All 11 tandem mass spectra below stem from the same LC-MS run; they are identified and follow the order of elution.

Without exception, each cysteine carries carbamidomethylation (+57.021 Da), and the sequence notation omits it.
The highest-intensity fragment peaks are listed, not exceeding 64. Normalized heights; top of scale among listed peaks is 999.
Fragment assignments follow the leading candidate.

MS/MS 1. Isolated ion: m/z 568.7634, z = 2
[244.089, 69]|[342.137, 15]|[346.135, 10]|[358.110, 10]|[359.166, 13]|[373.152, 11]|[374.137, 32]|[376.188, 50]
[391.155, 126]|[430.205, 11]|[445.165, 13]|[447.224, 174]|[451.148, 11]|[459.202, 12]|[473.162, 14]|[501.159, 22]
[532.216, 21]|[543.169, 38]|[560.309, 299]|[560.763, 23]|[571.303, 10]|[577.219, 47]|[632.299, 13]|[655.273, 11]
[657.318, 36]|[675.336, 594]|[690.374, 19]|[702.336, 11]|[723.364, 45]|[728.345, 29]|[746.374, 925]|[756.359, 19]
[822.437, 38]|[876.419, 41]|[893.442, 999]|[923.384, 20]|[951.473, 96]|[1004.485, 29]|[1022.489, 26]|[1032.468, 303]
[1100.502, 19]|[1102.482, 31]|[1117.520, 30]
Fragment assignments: 376.19 (y3 +NSR), 447.22 (y4 +A), 560.31 (y5 +L), 675.34 (y6 +D), 746.37 (y7 +A), 893.44 (y8 +F), 1022.49 (y9 +E), 244.09 (b2 +NE), 391.16 (b3 +F), 577.22 (b5 +AD), 359.17 (y3-NH3), 430.21 (y4-NH3), 657.32 (y6-H2O), 876.42 (y8-NH3), 1004.49 (y9-H2O), 373.15 (b3-H2O), 374.14 (b3-NH3), 445.17 (b4-NH3)
Putative IDs:
  NEFADLANSR (firm)
Cleavages seen: 7 of 9
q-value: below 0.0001
Taxon: Periconia digitata
Measured neutral mass: 1135.512 Da
Residues whose order the peaks leave open: N8-R10

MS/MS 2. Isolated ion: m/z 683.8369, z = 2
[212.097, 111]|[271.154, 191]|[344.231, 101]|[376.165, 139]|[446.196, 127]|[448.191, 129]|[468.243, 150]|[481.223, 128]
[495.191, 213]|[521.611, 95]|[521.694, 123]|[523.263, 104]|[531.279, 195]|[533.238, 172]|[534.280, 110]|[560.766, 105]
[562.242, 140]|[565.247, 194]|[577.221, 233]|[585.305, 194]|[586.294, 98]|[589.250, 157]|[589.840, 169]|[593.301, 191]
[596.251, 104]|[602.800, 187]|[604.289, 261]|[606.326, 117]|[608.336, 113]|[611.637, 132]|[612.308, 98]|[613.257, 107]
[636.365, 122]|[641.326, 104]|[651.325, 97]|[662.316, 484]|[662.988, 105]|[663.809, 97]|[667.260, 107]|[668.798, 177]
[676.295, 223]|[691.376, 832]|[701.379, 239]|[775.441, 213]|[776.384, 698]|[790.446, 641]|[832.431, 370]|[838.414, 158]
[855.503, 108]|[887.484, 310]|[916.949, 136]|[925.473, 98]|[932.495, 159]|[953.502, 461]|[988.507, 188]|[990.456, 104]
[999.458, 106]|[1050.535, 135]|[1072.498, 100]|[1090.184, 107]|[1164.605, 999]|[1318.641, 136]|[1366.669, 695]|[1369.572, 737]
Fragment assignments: 691.38 (y6), 790.45 (y7 +V), 953.50 (y8 +Y), 534.28 (y9++ +N), 1164.61 (y10 +P), 577.22 (b5), 676.30 (b6 +V), 1050.54 (y9-NH3), 1366.67 (prec)
Putative IDs:
  SDPNYVGIICTK (good)
Cleavages seen: 5 of 11
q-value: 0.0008
Taxon: Periconia digitata
Measured neutral mass: 1365.659 Da
Residues whose order the peaks leave open: S1-D2, G7-K12

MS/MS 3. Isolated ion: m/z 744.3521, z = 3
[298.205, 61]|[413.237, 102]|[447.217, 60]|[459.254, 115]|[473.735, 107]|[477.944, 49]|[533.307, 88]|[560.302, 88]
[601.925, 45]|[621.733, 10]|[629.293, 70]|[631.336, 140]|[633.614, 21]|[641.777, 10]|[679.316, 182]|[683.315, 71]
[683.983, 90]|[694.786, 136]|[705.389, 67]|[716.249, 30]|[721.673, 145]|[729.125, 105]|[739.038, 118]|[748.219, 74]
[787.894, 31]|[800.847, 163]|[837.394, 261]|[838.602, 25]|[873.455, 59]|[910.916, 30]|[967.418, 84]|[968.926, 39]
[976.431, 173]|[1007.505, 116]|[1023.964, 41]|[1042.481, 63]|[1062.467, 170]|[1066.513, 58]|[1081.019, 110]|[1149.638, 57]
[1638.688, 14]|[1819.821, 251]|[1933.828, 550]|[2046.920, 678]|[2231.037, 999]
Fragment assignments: 459.25 (y4), 679.32 (y13++), 800.85 (y15++ +EN), 1933.83 (y18 +DFA), 967.42 (y18++), 2046.92 (y19 +L), 1023.96 (y19++), 298.21 (b3 +ALL), 413.24 (b4 +D), 560.30 (b5 +F), 631.34 (b6 +A), 1042.48 (b10-H2O), 2231.04 (prec), 447.22 (int. LDFA)
Putative IDs:
  ALLDFAENGEPEGDASRPQSK (good)
Cleavages seen: 7 of 20
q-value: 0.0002
Taxon: Periconia digitata
Measured neutral mass: 2230.034 Da
Residues whose order the peaks leave open: A1-L2, E7-N8, G9-R17, P18-K21

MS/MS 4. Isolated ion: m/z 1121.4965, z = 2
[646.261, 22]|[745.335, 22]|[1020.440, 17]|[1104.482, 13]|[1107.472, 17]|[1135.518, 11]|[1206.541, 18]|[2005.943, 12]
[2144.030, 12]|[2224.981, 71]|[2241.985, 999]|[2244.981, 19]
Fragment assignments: 1020.44 (y9), 1107.47 (y10 +S), 1206.54 (y11 +V), 646.26 (b7), 745.34 (b8 +V), 1135.52 (b11 +YQV), 2241.99 (prec)
Putative IDs:
  GGEDSTVVYQVSGNDLEETDK (good)
Cleavages seen: 5 of 20
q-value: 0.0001
Taxon: Periconia digitata
Measured neutral mass: 2240.978 Da
Residues whose order the peaks leave open: G1-V7, Y9-Q10, G13-K21

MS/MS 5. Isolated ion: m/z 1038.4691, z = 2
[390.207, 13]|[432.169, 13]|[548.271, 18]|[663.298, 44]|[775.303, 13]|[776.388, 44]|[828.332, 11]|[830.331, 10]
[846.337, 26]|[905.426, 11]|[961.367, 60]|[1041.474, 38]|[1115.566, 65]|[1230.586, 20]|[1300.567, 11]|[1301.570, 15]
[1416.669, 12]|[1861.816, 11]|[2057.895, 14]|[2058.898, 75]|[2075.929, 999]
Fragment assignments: 390.21 (y4), 548.27 (y6 +GT), 663.30 (y7 +D), 776.39 (y8 +L), 905.43 (y9 +E), 1115.57 (y11 +PL), 1230.59 (y12 +D), 1416.67 (y14 +DA), 432.17 (b4), 775.30 (b7 +IDD), 846.34 (b8 +A), 961.37 (b9 +D), 1300.57 (b12 +PLE), 828.33 (b8-H2O), 2075.93 (prec), 1301.57 (b12 isotope)
Putative IDs:
  TNTDIDDADPLELDGTSGAR (firm)
Cleavages seen: 10 of 19
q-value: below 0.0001
Taxon: Periconia digitata
Measured neutral mass: 2074.924 Da
Residues whose order the peaks leave open: T1-D4, I5-D6, P10-L11, G15-T16, S17-R20

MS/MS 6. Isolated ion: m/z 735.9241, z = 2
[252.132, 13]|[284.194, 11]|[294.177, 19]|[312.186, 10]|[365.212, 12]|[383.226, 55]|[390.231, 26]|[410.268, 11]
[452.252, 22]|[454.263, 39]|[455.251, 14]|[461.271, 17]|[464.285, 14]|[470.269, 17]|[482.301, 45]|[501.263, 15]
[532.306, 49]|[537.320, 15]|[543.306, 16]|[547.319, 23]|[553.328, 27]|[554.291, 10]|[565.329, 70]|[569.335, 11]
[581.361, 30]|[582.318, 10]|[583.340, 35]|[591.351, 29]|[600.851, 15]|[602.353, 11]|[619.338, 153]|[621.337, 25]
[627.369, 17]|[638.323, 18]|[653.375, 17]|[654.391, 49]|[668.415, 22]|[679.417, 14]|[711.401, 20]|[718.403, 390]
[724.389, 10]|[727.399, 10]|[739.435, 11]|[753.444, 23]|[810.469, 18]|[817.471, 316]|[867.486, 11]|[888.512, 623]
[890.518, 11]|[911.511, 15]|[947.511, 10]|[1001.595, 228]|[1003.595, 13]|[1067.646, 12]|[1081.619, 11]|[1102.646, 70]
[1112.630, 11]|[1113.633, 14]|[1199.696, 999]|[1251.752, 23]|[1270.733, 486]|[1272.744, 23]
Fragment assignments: 390.23 (y4), 461.27 (y5 +A), 532.31 (y6 +A), 619.34 (y7 +S), 718.40 (y8 +V), 817.47 (y9 +V), 888.51 (y10 +A), 1001.60 (y11 +I), 1102.65 (y12 +T), 1199.70 (y13 +P), 1270.73 (y14 +A), 470.27 (b5), 583.34 (b6 +I), 654.39 (b7 +A), 753.44 (b8 +V), 1081.62 (b12), 543.31 (y12-NH3++), 591.35 (y13-H2O++), 627.37 (y14-NH3++), 452.25 (b5-H2O), 565.33 (b6-H2O), 284.19 (int. IAV), 383.23 (int. IAPT), 581.36 (int. PTIAVV)
Putative IDs:
  SIAPTIAVVSAATAAK (firm)
Cleavages seen: 11 of 15
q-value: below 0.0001
Taxon: Periconia digitata
Measured neutral mass: 1469.834 Da
Residues whose order the peaks leave open: S1-I2, T13-K16

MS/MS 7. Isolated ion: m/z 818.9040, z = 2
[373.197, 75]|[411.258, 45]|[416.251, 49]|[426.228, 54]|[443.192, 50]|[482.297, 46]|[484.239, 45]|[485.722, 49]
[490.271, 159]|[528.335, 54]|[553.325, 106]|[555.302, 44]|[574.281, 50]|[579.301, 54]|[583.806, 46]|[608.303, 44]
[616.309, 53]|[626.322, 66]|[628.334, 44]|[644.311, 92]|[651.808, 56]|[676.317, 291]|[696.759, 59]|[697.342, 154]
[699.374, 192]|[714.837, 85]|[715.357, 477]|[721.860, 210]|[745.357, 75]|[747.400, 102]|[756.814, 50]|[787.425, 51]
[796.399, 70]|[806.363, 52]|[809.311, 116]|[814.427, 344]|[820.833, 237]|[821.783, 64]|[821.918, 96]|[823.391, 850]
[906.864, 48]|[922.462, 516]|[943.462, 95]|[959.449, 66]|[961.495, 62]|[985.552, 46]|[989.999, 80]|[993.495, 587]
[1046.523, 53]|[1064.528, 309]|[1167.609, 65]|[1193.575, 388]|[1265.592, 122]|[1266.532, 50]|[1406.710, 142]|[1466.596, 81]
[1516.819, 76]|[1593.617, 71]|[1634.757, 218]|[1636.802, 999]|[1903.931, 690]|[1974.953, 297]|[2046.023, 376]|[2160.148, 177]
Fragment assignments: 676.32 (y6), 823.39 (y7 +F), 922.46 (y8 +V), 993.50 (y9 +A), 1064.53 (y10 +A), 1193.58 (y11 +E), 715.36 (b8), 814.43 (b9 +V), 961.50 (b10 +F), 806.36 (y7-NH3), 1046.52 (y10-H2O), 426.23 (b5-H2O), 697.34 (b8-H2O), 1636.80 (prec)
Putative IDs:
  STALAEAAVFGEDTVR (good)
Cleavages seen: 6 of 15
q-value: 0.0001
Taxon: Periconia digitata
Measured neutral mass: 1635.793 Da
Residues whose order the peaks leave open: S1-A5, G11-R16

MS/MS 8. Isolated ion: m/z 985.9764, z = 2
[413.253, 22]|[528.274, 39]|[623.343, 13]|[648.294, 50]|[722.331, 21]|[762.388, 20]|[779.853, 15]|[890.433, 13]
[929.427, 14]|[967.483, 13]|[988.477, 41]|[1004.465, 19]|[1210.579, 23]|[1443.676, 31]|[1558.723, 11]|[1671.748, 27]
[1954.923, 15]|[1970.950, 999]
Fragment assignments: 648.29 (y6), 890.43 (y8 +EI), 1004.47 (y9 +N), 1443.68 (y13), 722.33 (y13++), 1558.72 (y14 +D), 779.85 (y14++), 929.43 (y16++ +WL), 413.25 (b3 +IWL), 528.27 (b4 +D), 967.48 (b8), 1210.58 (b10 +NE), 1970.95 (prec)
Putative IDs:
  IWLDPNEVNEISNANSR (good)
Cleavages seen: 7 of 16
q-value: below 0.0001
Taxon: Periconia digitata
Measured neutral mass: 1969.938 Da
Residues whose order the peaks leave open: W2-L3, P5-V8, S12-R17

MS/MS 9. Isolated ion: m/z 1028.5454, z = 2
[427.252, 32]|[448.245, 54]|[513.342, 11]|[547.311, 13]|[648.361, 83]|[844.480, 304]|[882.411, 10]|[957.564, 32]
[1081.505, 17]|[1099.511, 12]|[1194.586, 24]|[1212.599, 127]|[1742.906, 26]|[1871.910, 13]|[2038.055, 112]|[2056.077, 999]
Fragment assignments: 448.25 (y4), 547.31 (y5 +V), 648.36 (y6 +T), 844.48 (y8 +PV), 957.56 (y9 +L), 1742.91 (y16), 427.25 (b4), 1099.51 (b10), 1212.60 (b11 +L), 1081.51 (b10-H2O), 1194.59 (b11-H2O), 2056.08 (prec)
Putative IDs:
  LAELLDDNNTLPVTVSSVR (good)
Cleavages seen: 7 of 18
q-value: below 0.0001
Taxon: Periconia digitata
Measured neutral mass: 2055.076 Da
Residues whose order the peaks leave open: L1-E3, L5-T10, P12-V13, S16-R19

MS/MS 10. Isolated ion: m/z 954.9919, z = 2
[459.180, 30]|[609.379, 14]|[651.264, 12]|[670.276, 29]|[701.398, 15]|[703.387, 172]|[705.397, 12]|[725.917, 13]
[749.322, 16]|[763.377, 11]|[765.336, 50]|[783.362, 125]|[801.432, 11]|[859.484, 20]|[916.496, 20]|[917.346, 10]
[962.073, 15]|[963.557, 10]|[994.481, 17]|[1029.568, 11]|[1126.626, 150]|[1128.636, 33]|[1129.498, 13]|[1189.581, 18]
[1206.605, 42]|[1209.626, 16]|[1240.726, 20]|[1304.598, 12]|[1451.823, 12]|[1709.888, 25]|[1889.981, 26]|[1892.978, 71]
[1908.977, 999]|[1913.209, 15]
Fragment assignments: 703.39 (y6), 859.48 (y8 +GV), 916.50 (y9 +G), 1029.57 (y10 +L), 1126.63 (y11 +P), 725.92 (y15++), 459.18 (b5), 670.28 (b8 +PGG), 783.36 (b9 +L), 1206.61 (b14), 1189.58 (b14-NH3), 1908.98 (prec)
Putative IDs:
  AENSGPGGLPLGGVPGNFLR (good)
Cleavages seen: 7 of 19
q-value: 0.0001
Taxon: Periconia digitata
Measured neutral mass: 1907.969 Da
Residues whose order the peaks leave open: A1-G5, P6-G8, G13-V14, P15-R20

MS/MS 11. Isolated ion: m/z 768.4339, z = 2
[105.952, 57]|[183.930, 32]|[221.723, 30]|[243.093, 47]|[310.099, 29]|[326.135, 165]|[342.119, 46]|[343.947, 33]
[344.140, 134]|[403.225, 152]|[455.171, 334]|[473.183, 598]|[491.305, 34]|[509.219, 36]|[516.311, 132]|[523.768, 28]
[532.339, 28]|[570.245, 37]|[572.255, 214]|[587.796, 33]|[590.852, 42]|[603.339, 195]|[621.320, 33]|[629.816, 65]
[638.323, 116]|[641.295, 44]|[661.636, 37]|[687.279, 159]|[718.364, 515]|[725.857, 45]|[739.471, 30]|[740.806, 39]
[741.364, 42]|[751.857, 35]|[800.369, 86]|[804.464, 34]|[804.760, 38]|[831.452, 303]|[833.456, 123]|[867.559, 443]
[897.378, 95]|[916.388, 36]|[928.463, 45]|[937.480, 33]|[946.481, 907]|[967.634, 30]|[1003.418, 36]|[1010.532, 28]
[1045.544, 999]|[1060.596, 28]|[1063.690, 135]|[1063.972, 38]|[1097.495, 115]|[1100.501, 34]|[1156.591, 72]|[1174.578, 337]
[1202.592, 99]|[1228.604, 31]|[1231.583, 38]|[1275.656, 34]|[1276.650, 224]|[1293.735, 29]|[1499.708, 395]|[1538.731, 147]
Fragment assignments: 867.56 (y8), 1063.69 (y10 +PV), 532.34 (y10++), 1293.74 (y12 +DD), 473.18 (b4), 570.25 (b5 +P), 1276.65 (b12), 455.17 (b4-H2O)
Putative IDs:
  EIDDPVPAVNLLLK (good)
Cleavages seen: 5 of 13
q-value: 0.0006
Taxon: Periconia digitata
Measured neutral mass: 1534.853 Da
Residues whose order the peaks leave open: E1-I2, P7-L12, L13-K14

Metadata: Sampled organism(s): Periconia digitata. The protein sample was treated with trypsin for digestion. Data acquired on timsTOF Pro.